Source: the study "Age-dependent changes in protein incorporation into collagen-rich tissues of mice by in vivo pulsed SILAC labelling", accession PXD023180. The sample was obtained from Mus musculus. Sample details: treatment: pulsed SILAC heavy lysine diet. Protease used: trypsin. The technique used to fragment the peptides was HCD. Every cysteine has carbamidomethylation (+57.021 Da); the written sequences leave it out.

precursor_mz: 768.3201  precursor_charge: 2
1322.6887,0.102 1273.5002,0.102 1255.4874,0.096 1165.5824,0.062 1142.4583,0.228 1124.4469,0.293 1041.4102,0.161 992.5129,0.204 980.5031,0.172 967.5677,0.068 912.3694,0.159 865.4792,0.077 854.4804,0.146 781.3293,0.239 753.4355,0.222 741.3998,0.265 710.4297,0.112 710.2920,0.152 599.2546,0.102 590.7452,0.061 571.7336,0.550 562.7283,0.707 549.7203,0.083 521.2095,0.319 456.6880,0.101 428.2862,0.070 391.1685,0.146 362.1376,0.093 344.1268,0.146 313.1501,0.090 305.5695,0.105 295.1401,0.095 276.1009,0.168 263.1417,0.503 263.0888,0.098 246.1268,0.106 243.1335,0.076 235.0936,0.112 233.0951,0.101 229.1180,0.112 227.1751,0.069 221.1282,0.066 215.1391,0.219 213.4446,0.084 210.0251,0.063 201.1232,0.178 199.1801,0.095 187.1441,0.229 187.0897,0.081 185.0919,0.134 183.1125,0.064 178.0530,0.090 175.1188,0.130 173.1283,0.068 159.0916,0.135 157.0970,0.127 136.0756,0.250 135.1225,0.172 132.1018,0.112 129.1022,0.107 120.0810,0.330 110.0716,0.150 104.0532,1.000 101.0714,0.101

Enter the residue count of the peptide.
A total of 13 residues.

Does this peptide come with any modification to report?
Negative.

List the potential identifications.
1. PSQMEHAMETMML (confidence 0.99)

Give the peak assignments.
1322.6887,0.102 [?] 1273.5002,0.102 [b11] 1255.4874,0.096 [b11-H2O] 1165.5824,0.062 [?] 1142.4583,0.228 [b10] 1124.4469,0.293 [b10-H2O] 1041.4102,0.161 [b9] 992.5129,0.204 [?] 980.5031,0.172 [?] 967.5677,0.068 [?] 912.3694,0.159 [b8] 865.4792,0.077 [?] 854.4804,0.146 [?] 781.3293,0.239 [b7] 753.4355,0.222 [?] 741.3998,0.265 [?] 710.4297,0.112 [?] 710.2920,0.152 [b6] 599.2546,0.102 [?] 590.7452,0.061 [?] 571.7336,0.550 [b10++] 562.7283,0.707 [b10-H2O++] 549.7203,0.083 [?] 521.2095,0.319 [b9++] 456.6880,0.101 [b8++] 428.2862,0.070 [?] 391.1685,0.146 [b7++] 362.1376,0.093 [int MET] 344.1268,0.146 [int MET-H2O] 313.1501,0.090 [b3] 305.5695,0.105 [?] 295.1401,0.095 [b3-H2O] 276.1009,0.168 [?] 263.1417,0.503 [y2] 263.0888,0.098 [int MM] 246.1268,0.106 [?] 243.1335,0.076 [?] 235.0936,0.112 [int MM-CO] 233.0951,0.101 [int TM] 229.1180,0.112 [?] 227.1751,0.069 [?] 221.1282,0.066 [?] 215.1391,0.219 [?] 213.4446,0.084 [?] 210.0251,0.063 [?] 201.1232,0.178 [?] 199.1801,0.095 [?] 187.1441,0.229 [?] 187.0897,0.081 [?] 185.0919,0.134 [b2] 183.1125,0.064 [?] 178.0530,0.090 [?] 175.1188,0.130 [?] 173.1283,0.068 [?] 159.0916,0.135 [?] 157.0970,0.127 [a2] 136.0756,0.250 [?] 135.1225,0.172 [?] 132.1018,0.112 [y1] 129.1022,0.107 [?] 120.0810,0.330 [?] 110.0716,0.150 [imm(H)] 104.0532,1.000 [imm(M)] 101.0714,0.101 [imm(Q)]

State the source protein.
Protein S100-A10 (S100a10, P08207), residues 2 to 14.

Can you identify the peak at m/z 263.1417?
m/z 263.1417 is due to y2, that is, the last 2 residues (ML), charge 1+.

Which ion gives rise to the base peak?
m/z 104.0532: imm(M), the immonium ion of methionine.

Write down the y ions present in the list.
y1 and y2.